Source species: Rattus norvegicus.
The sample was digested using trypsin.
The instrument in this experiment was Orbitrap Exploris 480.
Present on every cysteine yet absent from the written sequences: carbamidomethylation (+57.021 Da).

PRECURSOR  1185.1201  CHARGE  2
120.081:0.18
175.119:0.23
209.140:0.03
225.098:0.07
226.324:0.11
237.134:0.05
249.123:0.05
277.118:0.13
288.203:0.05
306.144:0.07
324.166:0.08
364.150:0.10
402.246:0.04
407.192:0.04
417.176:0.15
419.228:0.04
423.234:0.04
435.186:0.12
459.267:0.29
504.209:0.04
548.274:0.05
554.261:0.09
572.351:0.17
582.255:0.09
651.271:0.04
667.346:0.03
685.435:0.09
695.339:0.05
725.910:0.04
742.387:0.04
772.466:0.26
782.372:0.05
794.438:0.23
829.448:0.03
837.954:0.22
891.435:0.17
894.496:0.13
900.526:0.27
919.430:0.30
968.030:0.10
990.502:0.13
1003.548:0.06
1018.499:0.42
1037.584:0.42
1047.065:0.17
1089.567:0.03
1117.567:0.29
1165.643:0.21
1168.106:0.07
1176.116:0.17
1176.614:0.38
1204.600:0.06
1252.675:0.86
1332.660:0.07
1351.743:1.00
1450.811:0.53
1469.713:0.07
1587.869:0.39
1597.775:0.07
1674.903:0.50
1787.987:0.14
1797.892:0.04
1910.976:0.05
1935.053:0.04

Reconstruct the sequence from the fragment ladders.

The precursor ion (m/z 1185.1201, charge 2+) has a neutral mass of 2368.226 Da.

y ladder as read from the C-terminus, with water plus a proton (19.018) as the base:
y1 175.119: +156.101 = R
y2 288.203: +113.084 = L/I
y3 402.246: +114.043 = N
y4 459.267: +57.021 = G
y5 572.351: +113.084 = L/I
y6 685.435: +113.084 = L/I
y7 772.466: +87.031 = S
y8 900.526: +128.060 = Q
y9 1037.584: +137.058 = H
y10 1165.643: +128.059 = Q
y11 1252.675: +87.032 = S
y12 1351.743: +99.068 = V
y13 1450.811: +99.068 = V
y14 1587.869: +137.058 = H
y15 1674.903: +87.034 = S
y16 1787.987: +113.084 = L/I
y17 1935.053: +147.066 = F
Last y -> MH+ (whole peptide): 434.18 = residues not identified by this step

The b series is read from the N-terminus and starts from a proton (1.007):
b2 277.118: +276.111 = possibly E + F
b3 364.150: +87.032 = S
b4 435.186: +71.036 = A
b5 582.255: +147.069 = F
b6 695.339: +113.084 = L/I
b7 782.372: +87.033 = S
b8 919.430: +137.058 = H
b9 1018.499: +99.069 = V
b10 1117.567: +99.068 = V
b11 1204.600: +87.033 = S
b12 1332.660: +128.060 = Q
b13 1469.713: +137.053 = H
b14 1597.775: +128.062 = Q
b16 1797.892: +200.117 = possibly L/I + S, or T + V
b17 1910.976: +113.084 = L/I

Putting the steps together: {276.111}SAFLSHVVSQHQSLLGNLR. This is not a full sequence. Read L as L or I.

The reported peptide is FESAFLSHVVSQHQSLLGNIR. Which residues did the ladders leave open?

276.111 = FE (calculated 276.111)
Peptide mass: 2368.229 Da (calculated).

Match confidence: 99%
Assignments:
1351.743	y12
1252.675	y11
1450.811	y13
1674.903	y15
1018.499	b9
1037.584	y9
1587.869	y14
1176.614	prec-NH3++
919.430	b8
459.267	y4
1117.567	b10
900.526	y8
772.466	y7
794.438	y14++
175.119	y1
837.954	y15++
1165.643	y10
120.081	immonium F
891.435	a8
1176.116	prec-H2O++
572.351	y5
1047.065	y19++
417.176	b4-H2O
1787.987	y16
990.502	a9
894.496	y16++
277.118	b2
435.186	b4
968.030	y17++
364.150	b3
582.255	b5
685.435	y6
554.261	a5
324.166	internal SHV
306.144	internal SAF
1332.660	b12
225.098	internal SH
1469.713	b13
1597.775	b14
1003.548	y18++
1204.600	b11
1910.976	b17
288.203	y2
249.123	a2
695.339	b6
237.134	internal HV
782.372	b7
725.910	y13++
402.246	y3
423.234	internal SHVV
1797.892	b16
1935.053	y17
419.228	internal SAFL
407.192	a4
209.140	internal HV-CO
667.346	a6
829.448	y15-NH3++
1089.567	a10